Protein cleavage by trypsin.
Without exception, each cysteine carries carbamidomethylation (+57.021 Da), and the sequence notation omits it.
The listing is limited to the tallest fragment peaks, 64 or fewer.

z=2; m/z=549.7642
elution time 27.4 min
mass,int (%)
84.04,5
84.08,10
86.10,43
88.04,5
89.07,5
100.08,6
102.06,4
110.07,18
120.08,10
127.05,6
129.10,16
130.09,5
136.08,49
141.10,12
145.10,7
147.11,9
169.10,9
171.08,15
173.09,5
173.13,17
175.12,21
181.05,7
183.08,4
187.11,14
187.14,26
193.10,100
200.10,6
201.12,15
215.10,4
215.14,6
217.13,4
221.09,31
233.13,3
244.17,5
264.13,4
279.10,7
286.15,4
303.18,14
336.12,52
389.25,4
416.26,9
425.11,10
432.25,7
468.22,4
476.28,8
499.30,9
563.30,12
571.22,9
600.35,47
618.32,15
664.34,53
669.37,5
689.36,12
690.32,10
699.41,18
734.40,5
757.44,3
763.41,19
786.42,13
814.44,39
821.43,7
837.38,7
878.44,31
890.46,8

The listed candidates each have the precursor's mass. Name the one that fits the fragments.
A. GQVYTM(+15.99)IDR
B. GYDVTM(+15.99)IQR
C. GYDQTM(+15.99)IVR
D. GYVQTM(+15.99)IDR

B fits best.

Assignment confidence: 99%
Marked peaks:
| m/z | ion |
|---|---|
| 84.04 | Q-NH3 immonium |
| 86.10 | L/I immonium |
| 88.04 | D immonium |
| 136.08 | Y immonium |
| 173.13 | internal VT-CO |
| 175.12 | y1 |
| 187.11 | internal DV-CO |
| 193.10 | a2 |
| 201.12 | internal VT |
| 215.10 | internal DV |
| 221.09 | b2 |
| 279.10 | internal YD |
| 286.15 | y2-NH3 |
| 303.18 | y2 |
| 336.12 | b3 |
| 416.26 | y3 |
| 499.30 | y4-CH4SO |
| 563.30 | y4 |
| 600.35 | y5-CH4SO |
| 664.34 | y5 |
| 699.41 | y6-CH4SO |
| 763.41 | y6 |
| 814.44 | y7-CH4SO |
| 878.44 | y7 |